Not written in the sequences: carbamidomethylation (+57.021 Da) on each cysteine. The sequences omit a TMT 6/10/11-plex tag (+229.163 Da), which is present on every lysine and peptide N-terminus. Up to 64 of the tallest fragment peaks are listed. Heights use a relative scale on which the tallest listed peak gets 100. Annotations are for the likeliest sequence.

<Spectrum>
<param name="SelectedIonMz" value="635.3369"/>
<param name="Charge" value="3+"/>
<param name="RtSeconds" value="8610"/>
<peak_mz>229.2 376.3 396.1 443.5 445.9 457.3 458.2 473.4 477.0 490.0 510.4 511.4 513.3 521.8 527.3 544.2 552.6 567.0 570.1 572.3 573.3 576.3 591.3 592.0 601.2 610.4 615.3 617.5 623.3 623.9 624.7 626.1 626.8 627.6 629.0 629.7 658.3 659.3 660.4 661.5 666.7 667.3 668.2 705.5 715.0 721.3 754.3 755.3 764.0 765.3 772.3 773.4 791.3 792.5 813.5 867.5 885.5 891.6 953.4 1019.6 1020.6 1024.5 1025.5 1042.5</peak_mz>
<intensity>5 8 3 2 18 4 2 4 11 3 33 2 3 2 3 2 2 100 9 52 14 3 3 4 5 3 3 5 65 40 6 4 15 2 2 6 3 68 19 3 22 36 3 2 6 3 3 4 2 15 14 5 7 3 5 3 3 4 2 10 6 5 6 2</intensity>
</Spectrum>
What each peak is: 445.9: b6^2; 457.3: y4-18; 510.4: b7^2; 567.0: b8^2; 572.3: y5; 623.3: b9^2; 659.3: y6; 660.4: y6 isotope; 667.3: b10^2; 772.3: y7; 791.3: b5; 885.5: y8; 1019.6: b7; 1020.6: b7 isotope
Peptide call: DVEFAVELLSPDQGR 90%
Elemental formula: C81[13C]4H135N20[15N]O28
Calculated mass: 1902.9890 Da
Bonds covered: 6 of 14
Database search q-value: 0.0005
Cleavage: one end was not made by the enzyme
Residues whose order the peaks leave open: D1-A5, P11-R15

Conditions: The specimen is from Paratrimastix pyriformis. Sample details: material: cells; tmt channels: differential centrifugation subcellular fractions (LOPIT). The peptides come from proteins digested with trypsin. Spectra from Orbitrap Fusion, fragmentation method CID. Fragment masses are of low resolution, good to about 0.5 m/z.